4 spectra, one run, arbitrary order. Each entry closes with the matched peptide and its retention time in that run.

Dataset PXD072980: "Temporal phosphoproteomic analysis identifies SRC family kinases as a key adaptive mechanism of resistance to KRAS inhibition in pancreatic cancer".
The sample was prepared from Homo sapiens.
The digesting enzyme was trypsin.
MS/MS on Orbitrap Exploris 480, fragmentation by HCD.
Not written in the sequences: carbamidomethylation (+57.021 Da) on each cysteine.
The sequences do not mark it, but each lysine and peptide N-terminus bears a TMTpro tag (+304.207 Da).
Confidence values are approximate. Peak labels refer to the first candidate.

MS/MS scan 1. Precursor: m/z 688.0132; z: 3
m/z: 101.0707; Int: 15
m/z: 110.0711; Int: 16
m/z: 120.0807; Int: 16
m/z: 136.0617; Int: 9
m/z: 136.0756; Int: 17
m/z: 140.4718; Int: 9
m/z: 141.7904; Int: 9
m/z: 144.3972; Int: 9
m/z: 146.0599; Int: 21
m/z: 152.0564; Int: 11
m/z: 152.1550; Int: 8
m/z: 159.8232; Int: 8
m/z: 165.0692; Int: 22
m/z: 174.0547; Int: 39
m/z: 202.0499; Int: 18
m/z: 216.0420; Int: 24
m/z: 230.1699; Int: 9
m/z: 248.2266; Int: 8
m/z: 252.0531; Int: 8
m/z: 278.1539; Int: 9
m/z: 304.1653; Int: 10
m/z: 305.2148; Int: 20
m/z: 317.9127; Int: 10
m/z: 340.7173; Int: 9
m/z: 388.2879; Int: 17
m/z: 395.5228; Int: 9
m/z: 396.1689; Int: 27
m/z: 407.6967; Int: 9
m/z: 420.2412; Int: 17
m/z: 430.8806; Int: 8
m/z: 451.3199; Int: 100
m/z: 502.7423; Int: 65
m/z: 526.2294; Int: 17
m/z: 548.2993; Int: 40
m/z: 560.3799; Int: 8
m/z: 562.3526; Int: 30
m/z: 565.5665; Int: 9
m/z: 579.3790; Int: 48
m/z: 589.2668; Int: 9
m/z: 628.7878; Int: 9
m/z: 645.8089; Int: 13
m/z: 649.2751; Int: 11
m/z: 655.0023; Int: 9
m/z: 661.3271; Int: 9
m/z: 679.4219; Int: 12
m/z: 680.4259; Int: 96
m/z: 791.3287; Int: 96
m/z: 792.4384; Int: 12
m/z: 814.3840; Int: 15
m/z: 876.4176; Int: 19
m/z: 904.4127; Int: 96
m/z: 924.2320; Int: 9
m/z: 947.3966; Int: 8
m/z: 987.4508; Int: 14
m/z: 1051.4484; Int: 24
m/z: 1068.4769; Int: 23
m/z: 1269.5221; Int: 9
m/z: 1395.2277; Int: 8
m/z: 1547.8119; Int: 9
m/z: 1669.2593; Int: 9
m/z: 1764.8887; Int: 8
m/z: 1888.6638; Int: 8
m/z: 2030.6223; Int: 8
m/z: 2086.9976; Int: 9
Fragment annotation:
m/z 451.3199: y1
m/z 579.3790: y2
m/z 420.2412: b1
m/z 548.2993: b2
m/z 791.3287: b3
m/z 904.4127: b4
m/z 562.3526: y2-NH3
m/z 876.4176: a4
m/z 101.0707: immonium Q
m/z 136.0756: immonium Y
m/z 216.0420: immonium Y(ph)
m/z 305.2148: intact tag
ID: DQY(ph)LVWLT(ph)QK
Assignment confidence: almost certain
Retention time: 106.3 min

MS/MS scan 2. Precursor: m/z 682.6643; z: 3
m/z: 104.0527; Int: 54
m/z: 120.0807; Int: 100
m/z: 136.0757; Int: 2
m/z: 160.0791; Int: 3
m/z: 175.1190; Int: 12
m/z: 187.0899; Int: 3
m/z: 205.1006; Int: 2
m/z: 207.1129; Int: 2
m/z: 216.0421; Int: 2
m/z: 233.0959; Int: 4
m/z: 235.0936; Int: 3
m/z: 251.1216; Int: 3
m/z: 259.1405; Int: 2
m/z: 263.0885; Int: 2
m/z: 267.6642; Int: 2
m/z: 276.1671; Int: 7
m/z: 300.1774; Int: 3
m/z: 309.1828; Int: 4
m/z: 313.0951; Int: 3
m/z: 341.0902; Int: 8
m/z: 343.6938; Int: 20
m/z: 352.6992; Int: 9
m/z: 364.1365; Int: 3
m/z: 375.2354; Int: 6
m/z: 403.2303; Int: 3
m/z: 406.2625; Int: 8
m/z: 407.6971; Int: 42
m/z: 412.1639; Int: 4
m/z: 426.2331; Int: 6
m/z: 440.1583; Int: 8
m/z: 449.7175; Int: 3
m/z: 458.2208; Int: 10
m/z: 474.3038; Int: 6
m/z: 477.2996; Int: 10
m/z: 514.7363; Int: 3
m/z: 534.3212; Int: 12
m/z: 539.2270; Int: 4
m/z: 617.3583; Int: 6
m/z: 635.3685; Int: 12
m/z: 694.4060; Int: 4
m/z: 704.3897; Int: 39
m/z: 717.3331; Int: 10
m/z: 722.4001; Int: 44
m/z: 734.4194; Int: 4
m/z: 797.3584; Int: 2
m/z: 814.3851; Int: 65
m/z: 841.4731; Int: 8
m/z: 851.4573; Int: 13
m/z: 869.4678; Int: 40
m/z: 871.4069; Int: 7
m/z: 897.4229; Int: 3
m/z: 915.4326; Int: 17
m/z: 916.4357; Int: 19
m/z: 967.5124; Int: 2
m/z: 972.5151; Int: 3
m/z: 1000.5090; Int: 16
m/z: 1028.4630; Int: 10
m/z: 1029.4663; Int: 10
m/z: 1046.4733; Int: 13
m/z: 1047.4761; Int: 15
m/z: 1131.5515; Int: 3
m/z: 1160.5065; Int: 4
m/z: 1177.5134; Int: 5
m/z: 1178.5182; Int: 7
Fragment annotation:
m/z 175.1190: y1
m/z 276.1671: y2
m/z 375.2354: y3
m/z 474.3038: y4
m/z 717.3331: y5
m/z 814.3851: y6
m/z 407.6971: y6 2+
m/z 915.4326: y7
m/z 458.2208: y7 2+
m/z 1046.4733: y8
m/z 1177.5134: y9
m/z 406.2625: b1
m/z 477.2996: b2
m/z 534.3212: b3
m/z 635.3685: b4
m/z 722.4001: b5
m/z 869.4678: b6
m/z 1000.5090: b7
m/z 1131.5515: b8
m/z 259.1405: y2-NH3
m/z 797.3584: y6-NH3
m/z 897.4229: y7-H2O
m/z 1028.4630: y8-H2O
m/z 514.7363: y8-H2O 2+
m/z 617.3583: b4-H2O
m/z 704.3897: b5-H2O
m/z 851.4573: b6-H2O
m/z 694.4060: a5
m/z 841.4731: a6
m/z 972.5151: a7
m/z 205.1006: internal MT-CO
m/z 233.0959: internal MT
m/z 235.0936: internal MM-CO
m/z 263.0885: internal MM
m/z 313.0951: internal PY(ph)-CO
m/z 341.0902: internal PY(ph)
m/z 364.1365: internal MMT
m/z 440.1583: internal PY(ph)V
m/z 539.2270: internal PY(ph)VV
m/z 104.0527: immonium M
m/z 120.0807: immonium F
m/z 136.0757: immonium Y
m/z 216.0421: immonium Y(ph)
m/z 916.4357: y7 isotope
m/z 1029.4663: y8-H2O isotope
m/z 1047.4761: y8 isotope
ID: TAGTSFMMTPY(ph)VVTR
Assignment confidence: almost certain
Retention time: 100.7 min

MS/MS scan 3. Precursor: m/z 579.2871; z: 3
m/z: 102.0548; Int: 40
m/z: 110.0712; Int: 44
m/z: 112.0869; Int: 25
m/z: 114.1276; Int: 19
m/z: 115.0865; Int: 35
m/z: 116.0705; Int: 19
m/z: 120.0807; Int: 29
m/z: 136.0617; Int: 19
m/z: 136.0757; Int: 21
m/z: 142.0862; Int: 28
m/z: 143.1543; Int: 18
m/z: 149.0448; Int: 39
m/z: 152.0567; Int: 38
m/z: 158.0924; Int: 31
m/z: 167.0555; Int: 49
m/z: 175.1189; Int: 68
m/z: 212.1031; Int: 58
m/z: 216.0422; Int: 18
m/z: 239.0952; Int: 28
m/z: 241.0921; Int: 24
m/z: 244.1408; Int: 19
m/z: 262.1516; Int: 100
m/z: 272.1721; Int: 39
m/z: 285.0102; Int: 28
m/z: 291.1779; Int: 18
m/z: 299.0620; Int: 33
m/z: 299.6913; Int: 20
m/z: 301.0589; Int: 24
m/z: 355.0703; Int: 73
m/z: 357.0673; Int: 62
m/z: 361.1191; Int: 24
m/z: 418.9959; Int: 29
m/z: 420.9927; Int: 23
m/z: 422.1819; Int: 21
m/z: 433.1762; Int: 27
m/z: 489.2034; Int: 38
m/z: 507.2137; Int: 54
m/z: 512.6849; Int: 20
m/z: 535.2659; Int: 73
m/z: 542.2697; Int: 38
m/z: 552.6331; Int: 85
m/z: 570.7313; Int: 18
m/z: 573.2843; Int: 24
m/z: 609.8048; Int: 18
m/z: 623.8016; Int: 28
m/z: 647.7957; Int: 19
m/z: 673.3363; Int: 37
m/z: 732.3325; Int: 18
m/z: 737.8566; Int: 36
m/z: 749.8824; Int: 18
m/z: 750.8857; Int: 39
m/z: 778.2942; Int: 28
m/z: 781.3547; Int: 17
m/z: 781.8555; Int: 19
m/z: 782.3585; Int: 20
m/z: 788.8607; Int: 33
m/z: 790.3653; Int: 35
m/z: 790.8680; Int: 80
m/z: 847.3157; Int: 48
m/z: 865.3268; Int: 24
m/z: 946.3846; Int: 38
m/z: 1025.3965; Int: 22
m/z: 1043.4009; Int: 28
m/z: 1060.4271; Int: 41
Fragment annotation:
m/z 175.1189: y1
m/z 262.1516: y2
m/z 1025.3965: y7
m/z 647.7957: y9 2+
m/z 299.6913: b2 2+
m/z 542.2697: b5 2+
m/z 623.8016: b6 2+
m/z 673.3363: b7 2+
m/z 737.8566: b8 2+
m/z 158.0924: y1-NH3
m/z 244.1408: y2-H2O
m/z 291.1779: b2-NH3 2+
m/z 573.2843: prec-H2O 3+
m/z 102.0548: immonium E
m/z 110.0712: immonium H
m/z 112.0869: immonium R-NH3
m/z 136.0757: immonium Y
m/z 216.0422: immonium Y(ph)
ID: HRIY(ph)EYVESR
Assignment confidence: almost certain
Retention time: 38.6 min

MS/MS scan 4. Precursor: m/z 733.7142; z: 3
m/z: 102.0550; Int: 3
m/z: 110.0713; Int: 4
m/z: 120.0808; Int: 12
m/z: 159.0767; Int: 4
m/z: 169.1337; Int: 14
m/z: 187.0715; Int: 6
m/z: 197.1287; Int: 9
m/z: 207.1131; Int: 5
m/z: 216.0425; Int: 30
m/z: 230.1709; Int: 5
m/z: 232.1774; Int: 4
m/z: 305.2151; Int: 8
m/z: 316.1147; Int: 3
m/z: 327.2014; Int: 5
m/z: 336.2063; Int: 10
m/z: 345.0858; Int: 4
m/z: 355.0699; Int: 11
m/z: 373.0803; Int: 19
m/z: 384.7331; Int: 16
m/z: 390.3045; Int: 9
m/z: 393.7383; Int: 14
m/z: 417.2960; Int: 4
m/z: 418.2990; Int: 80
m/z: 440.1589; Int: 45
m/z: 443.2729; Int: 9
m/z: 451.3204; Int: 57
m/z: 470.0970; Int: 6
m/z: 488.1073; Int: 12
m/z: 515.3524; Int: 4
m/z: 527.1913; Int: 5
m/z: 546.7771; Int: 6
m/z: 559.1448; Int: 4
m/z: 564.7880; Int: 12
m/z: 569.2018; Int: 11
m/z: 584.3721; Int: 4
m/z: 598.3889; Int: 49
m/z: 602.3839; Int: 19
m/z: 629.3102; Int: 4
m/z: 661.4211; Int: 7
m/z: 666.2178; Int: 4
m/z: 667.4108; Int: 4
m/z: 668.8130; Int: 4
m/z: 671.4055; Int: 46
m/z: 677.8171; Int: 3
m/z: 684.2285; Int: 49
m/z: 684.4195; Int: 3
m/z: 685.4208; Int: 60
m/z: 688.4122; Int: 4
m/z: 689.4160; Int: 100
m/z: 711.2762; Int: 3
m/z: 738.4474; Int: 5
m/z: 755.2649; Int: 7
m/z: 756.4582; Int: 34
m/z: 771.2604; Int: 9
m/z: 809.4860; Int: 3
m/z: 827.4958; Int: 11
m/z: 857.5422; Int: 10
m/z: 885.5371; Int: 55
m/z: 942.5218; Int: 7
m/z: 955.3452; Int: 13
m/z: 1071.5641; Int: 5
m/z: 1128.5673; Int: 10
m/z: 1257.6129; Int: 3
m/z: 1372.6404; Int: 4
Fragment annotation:
m/z 451.3204: y1
m/z 598.3889: y2
m/z 685.4208: y3
m/z 756.4582: y4
m/z 827.4958: y5
m/z 942.5218: y6
m/z 1071.5641: y7
m/z 418.2990: b1
m/z 515.3524: b2
m/z 602.3839: b3
m/z 689.4160: b4
m/z 885.5371: b6
m/z 1128.5673: b7
m/z 1257.6129: b8
m/z 1372.6404: b9
m/z 667.4108: y3-H2O
m/z 738.4474: y4-H2O
m/z 809.4860: y5-H2O
m/z 584.3721: b3-H2O
m/z 671.4055: b4-H2O
m/z 390.3045: a1
m/z 661.4211: a4
m/z 857.5422: a6
m/z 159.0767: internal AS
m/z 169.1337: internal PV-CO
m/z 187.0715: internal DA
m/z 197.1287: internal PV
m/z 316.1147: internal EDA
m/z 345.0858: internal Y(ph)E-CO
m/z 355.0699: internal Y(ph)E-H2O
m/z 373.0803: internal Y(ph)E
m/z 440.1589: internal PVY(ph)
m/z 470.0970: internal Y(ph)ED-H2O
m/z 488.1073: internal Y(ph)ED
m/z 527.1913: internal SPVY(ph)
m/z 559.1448: internal Y(ph)EDA
m/z 569.2018: internal PVY(ph)E
m/z 684.2285: internal PVY(ph)ED
m/z 711.2762: internal PSSPVY(ph)
m/z 755.2649: internal PVY(ph)EDA
m/z 102.0550: immonium E
m/z 120.0808: immonium F
m/z 216.0425: immonium Y(ph)
m/z 305.2151: intact tag
ID: LPSSPVY(ph)EDAASFK
Assignment confidence: almost certain
Retention time: 99.9 min